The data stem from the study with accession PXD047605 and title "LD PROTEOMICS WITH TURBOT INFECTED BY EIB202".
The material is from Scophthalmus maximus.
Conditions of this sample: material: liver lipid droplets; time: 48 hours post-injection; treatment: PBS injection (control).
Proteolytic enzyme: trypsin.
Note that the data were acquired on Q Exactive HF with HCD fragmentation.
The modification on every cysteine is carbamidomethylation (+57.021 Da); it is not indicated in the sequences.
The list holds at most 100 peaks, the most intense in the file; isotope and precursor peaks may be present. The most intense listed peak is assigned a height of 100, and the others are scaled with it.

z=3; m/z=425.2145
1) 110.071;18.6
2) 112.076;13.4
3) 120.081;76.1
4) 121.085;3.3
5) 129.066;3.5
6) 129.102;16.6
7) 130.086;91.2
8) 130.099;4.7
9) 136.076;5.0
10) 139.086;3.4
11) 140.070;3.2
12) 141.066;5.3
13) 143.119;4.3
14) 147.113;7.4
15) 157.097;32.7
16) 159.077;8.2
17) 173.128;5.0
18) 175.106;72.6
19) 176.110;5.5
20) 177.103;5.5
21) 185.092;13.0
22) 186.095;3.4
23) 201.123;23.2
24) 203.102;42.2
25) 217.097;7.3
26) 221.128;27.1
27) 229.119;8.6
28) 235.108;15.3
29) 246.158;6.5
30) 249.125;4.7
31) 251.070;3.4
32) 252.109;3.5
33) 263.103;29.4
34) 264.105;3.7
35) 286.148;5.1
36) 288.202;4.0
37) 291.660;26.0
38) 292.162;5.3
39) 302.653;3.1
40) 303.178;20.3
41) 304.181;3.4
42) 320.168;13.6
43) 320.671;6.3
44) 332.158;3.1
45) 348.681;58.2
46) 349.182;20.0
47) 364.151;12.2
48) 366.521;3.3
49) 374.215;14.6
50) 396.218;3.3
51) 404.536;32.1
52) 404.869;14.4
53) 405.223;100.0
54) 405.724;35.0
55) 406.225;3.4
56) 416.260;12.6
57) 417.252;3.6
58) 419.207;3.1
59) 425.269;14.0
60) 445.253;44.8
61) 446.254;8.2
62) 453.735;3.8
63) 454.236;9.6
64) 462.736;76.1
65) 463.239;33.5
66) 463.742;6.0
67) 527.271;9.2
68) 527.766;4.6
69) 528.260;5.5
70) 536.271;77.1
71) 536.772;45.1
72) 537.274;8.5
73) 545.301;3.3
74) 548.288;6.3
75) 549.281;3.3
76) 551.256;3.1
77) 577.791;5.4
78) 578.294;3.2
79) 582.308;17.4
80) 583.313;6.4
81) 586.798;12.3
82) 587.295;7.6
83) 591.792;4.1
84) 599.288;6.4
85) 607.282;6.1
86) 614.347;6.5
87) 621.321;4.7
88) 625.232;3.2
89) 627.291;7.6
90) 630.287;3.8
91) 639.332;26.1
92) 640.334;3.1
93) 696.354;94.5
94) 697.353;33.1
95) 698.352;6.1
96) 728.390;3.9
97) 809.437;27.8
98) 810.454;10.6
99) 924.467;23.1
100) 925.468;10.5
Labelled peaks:
246.16  y2 +AR
374.22  y3 +Q
445.25  y4 +A
582.31  y5 +H
291.66  y5 2+
639.33  y6 +G
320.17  y6 2+
696.35  y7 +G
348.68  y7 2+
809.44  y8 +L
405.22  y8 2+
924.47  y9 +D
462.74  y9 2+
536.27  y10 2+ +F
586.80  y11 2+ +T
203.10  b2 +TT
453.74  y9-H2O 2+
527.27  y10-H2O 2+
577.79  y11-H2O 2+
185.09  b2-H2O
332.16  b3-H2O
175.11  a2
419.21  prec-H2O 3+
201.12  int. DL-CO
221.13  int. TF-CO
229.12  int. DL
235.11  int. FD-CO
249.13  int. TF
252.11  int. GGH
263.10  int. FD
364.15  int. TFD
110.07  imm(H)
120.08  imm(F)
121.09  imm(F) 13C
176.11  a2 13C
186.10  b2-H2O 13C
264.11  int. FD 13C
292.16  y5 2+ 13C
320.67  y6 2+ 13C
349.18  y7 2+ 13C
405.72  y8 2+ 13C
406.23  y8 2+ 13C2
446.25  y4 13C
463.24  y9 2+ 13C
463.74  y9 2+ 13C2
536.77  y10 2+ 13C
537.27  y10 2+ 13C2
578.29  y11-H2O 2+ 13C
583.31  y5 13C
587.30  y11 2+ 13C
640.33  y6 13C
697.35  y7 13C
698.35  y7 13C2
925.47  y9 13C
Likeliest peptide: TTFDLGGHAQAR, 99%
Mods: none
Calculated mass: 1272.6211 Da
Precursor error: +0.4 ppm
Intensity explained: 74%
Backbone bonds with an ion: 10 of 11
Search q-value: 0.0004
Cleavage: one end was not made by the enzyme
Stretches of unproven order: A11-R12